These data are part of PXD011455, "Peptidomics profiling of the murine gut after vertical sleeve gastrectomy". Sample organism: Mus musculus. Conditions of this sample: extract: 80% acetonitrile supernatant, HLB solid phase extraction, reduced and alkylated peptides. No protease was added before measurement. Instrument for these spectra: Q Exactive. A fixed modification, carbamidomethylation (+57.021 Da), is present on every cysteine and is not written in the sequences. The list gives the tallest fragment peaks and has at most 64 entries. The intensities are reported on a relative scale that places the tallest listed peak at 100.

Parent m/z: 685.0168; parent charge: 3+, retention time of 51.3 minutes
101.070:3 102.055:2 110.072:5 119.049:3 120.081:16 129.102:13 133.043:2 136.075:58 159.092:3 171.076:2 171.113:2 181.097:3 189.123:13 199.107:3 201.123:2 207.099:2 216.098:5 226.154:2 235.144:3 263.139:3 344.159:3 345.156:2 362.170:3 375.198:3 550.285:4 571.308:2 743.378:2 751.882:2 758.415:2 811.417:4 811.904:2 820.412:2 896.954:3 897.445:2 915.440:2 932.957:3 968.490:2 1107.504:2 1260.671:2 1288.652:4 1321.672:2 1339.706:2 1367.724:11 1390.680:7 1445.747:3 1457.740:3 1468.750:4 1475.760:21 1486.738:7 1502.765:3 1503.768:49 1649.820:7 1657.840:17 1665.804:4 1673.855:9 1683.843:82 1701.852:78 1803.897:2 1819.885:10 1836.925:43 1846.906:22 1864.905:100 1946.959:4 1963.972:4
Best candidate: NTFGPKIAGMCRGIPTYVA
ID confidence: highly likely
Molecular formula: C91H145N25O25S2
Theoretical neutral mass: 2052.0285 Da
Error: +0.0 ppm
Share of listed intensity explained: 80%
Measured neutral mass: 2052.029 Da
Order taken from the database: N1-T2, F3-I7, A8-G13, P15-T16
Marked peaks:
120.081  Imm-F
133.043  Imm-C(cam)
136.075  Imm-Y
171.113  y2-H2O
181.097  internal PT-H2O
189.123  y2
199.107  internal PT
216.098  b2
226.154  internal PK
235.144  internal YV-CO
263.139  internal YV
344.159  internal PTY-H2O
345.156  b3-H2O
362.170  internal PTY
550.285  y5
743.378  b14-H2O 2+
758.415  b7
932.957  b17 2+
1390.680  b13
1475.760  a14
1486.738  b14-NH3
1503.768  b14
1673.855  y16-NH3
1683.843  b16-H2O
1701.852  b16
1836.925  a17
1846.906  b17-H2O
1864.905  b17
1946.959  b18-NH3
1963.972  b18